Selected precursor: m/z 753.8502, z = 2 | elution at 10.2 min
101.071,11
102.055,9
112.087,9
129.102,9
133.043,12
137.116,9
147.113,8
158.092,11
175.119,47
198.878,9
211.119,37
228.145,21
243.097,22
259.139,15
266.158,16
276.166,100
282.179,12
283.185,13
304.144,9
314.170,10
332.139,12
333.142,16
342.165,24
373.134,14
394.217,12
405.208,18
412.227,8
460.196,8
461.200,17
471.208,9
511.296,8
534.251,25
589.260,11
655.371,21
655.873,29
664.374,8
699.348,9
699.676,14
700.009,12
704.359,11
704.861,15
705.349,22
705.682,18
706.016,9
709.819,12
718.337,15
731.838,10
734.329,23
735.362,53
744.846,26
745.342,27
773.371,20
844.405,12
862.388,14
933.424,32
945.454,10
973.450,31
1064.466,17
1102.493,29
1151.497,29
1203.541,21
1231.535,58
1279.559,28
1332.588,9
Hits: {"ARQSMAQAEEETR": "99%"}
Chemical formula: C58H99N21O24S | Calculated mass: 1505.6893 Da | Precursor error: -2.3 ppm | Protein match: RNA polymerase II elongation factor ELL (ELL, P55199) | Location: 130-142
What each peak is: 101.071 immonium Q; 102.055 immonium E; 112.087 immonium R-NH3; 158.092 y1-NH3; 175.119 y1; 211.119 b2-NH3; 228.145 b2; 259.139 y2-NH3; 276.166 y2; 405.208 y3; 534.251 y4; 709.819 y12-NH3++; 718.337 y12++; 734.329 y6; 744.846 parent-H2O++; 745.342 parent-NH3++; 773.371 b7; 844.405 b8; 862.388 y7; 933.424 y8; 945.454 a9; 973.450 b9; 1064.466 y9; 1102.493 b10; 1151.497 y10; 1203.541 a11; 1231.535 b11; 1279.559 y11; 1332.588 b12

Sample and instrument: Organism(s): Homo sapiens. Digestion was done with trypsin. MS2 fragmentation method: HCD.